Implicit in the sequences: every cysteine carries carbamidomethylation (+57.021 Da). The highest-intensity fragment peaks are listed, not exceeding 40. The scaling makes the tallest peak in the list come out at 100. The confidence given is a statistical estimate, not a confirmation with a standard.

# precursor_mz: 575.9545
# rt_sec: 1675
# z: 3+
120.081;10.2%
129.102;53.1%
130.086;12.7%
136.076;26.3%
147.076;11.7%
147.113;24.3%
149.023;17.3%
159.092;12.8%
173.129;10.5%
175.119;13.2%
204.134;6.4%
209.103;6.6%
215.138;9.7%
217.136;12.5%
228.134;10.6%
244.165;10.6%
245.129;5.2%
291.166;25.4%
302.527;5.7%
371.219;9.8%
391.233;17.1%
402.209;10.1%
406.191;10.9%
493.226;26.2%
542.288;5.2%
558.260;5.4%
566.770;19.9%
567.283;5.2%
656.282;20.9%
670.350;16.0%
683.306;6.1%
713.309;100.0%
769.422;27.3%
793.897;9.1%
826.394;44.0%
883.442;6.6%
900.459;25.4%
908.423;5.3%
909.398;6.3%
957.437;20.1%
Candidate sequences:
* INGKQEVMIGYSDSGK (99%)
Modified residues: none | Chemical formula: C73H120N20O26S | Monoisotopic mass: 1724.8403 Da | Explained intensity: 67%
Peak identities:
mz,ion
713.309,y7
129.102,y1-H2O
826.394,y8
769.422,b7
136.076,immonium Y
493.226,y5
291.166,y3
900.459,b8
147.113,y1
656.282,y6
957.437,y9
670.350,b6
130.086,y1-NH3
406.191,y4
228.134,b2
883.442,b8-NH3
204.134,y2

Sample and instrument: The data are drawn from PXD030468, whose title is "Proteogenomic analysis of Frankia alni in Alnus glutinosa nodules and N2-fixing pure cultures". Experimental condition: organism: Frankia alni; strain: ACN14a. The proteins had been digested by trypsin. Instrument for these spectra: Q Exactive HF.